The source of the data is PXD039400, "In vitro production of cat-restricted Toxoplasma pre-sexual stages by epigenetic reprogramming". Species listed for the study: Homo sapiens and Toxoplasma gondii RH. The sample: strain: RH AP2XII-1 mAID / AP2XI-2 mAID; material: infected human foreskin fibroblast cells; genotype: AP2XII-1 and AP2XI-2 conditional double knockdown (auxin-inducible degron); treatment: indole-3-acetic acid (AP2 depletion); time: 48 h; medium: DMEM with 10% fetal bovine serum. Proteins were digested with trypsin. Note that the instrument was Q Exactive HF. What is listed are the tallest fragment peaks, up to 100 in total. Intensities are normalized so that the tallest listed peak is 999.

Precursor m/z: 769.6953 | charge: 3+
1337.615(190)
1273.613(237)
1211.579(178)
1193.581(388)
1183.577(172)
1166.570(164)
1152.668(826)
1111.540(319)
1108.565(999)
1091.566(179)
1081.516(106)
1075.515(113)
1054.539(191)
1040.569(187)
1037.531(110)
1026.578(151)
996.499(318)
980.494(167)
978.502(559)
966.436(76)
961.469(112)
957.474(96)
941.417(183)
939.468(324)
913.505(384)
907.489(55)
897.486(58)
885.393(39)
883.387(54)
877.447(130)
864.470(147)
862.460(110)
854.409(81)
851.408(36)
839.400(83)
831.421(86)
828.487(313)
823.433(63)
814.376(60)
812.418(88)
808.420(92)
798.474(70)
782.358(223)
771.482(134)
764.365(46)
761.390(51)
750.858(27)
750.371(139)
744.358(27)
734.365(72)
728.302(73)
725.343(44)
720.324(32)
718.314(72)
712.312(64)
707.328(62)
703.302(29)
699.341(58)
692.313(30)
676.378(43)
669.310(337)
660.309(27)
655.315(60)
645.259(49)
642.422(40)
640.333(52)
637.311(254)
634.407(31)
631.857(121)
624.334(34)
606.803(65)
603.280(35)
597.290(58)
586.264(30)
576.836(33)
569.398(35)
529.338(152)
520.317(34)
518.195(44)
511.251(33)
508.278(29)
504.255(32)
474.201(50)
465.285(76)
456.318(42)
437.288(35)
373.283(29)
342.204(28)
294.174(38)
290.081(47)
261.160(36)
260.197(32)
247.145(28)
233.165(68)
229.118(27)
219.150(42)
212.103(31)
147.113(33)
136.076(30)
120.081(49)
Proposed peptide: C[Carbamidomethyl]ELDLLPEPTM[Oxidation]DLNEW[Dioxidation]KR (40%)
Annotated peaks:
* 764.365 = y5
* 877.447 = y6
* 1337.615 = y10
* 669.310 = y10^2
* 782.358 = y12^2
* 290.081 = b2
* 518.195 = b4
* 744.358 = b6
* 504.255 = y3-NH3
* 1075.515 = y8-CH4SO
* 1273.613 = y10-CH4SO
* 637.311 = y10-CH4SO^2
* 660.309 = y10-H2O^2